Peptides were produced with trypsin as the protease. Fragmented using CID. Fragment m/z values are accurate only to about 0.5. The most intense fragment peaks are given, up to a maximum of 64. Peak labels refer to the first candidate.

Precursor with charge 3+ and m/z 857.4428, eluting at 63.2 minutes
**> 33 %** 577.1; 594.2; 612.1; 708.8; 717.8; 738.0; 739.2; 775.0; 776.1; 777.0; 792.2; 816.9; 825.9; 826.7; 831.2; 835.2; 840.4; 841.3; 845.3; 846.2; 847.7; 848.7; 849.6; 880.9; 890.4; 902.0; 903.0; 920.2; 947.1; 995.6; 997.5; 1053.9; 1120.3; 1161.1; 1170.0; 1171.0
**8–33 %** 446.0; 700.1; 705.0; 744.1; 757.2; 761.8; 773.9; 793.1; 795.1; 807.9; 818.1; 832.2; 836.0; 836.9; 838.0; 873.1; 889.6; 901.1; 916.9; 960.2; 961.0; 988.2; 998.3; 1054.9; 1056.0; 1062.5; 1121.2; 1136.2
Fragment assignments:
- y4, 446.0
- y5 +M, 577.1
- y7 +NT, 792.2
- y9 +GA, 920.2
- b7, 757.2
- b12(2+), 612.1
- b14(2+) +LV, 717.8
- b15(2+) +S, 761.8
- b16(2+) +E, 825.9
- b18(2+) +GA, 890.4
- b19(2+) +N, 947.1
- b20(2+) +T, 997.5
- b23(2+) +MDV, 1170.0
- y7 iso1, 793.1
Likeliest peptide: DKITELGTPAPVLVSEGANTMDVGR - 99%
Modified residues: none; Formula: C109H184N30O39S; Explained intensity: 27%